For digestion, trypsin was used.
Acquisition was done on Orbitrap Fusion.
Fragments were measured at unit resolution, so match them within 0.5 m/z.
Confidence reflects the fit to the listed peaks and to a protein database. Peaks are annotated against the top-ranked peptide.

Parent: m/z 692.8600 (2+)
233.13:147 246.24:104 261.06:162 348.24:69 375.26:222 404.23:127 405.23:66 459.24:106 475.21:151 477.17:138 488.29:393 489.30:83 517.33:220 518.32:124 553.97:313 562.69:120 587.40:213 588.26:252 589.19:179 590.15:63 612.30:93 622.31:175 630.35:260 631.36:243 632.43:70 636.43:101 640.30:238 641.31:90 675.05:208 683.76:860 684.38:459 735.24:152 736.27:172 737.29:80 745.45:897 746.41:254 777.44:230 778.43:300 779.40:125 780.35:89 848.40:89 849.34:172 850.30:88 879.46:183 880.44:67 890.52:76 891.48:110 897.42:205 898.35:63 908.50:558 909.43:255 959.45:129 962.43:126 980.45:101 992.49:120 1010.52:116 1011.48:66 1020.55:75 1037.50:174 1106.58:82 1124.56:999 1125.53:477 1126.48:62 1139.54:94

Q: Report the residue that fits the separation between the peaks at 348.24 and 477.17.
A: A difference of 128.93 is observed; it matches glutamate (E), residue mass 129.04.

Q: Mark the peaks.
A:
246.24,y2 +AR
375.26,y3 +E
488.29,y4 +L
587.40,y5 +V
745.45,y7 +GT
908.50,y8 +Y
1037.50,y9 +E
1124.56,y10 +S
636.43,y11^2 +F
261.06,b2 +LF
348.24,b3 +S
477.17,b4 +E
640.30,b5 +Y
897.42,b8 +GTV
1010.52,b9 +L
1139.54,b10 +E
890.52,y8-H2O
891.48,y8-NH3
1020.55,y9-NH3
1106.58,y10-H2O
553.97,y10-H2O^2
459.24,b4-H2O
622.31,b5-H2O
879.46,b8-H2O
992.49,b9-H2O
233.13,a2
612.30,a5
683.76,p-H2O^2
489.30,y4 M+1
641.31,b5 M+1
746.41,y7 M+1
898.35,b8 M+1
909.43,y8 M+1
1011.48,b9 M+1
1125.53,y10 M+1

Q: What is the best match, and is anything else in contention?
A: LFSEYGTVLEAR
Match confidence: 99%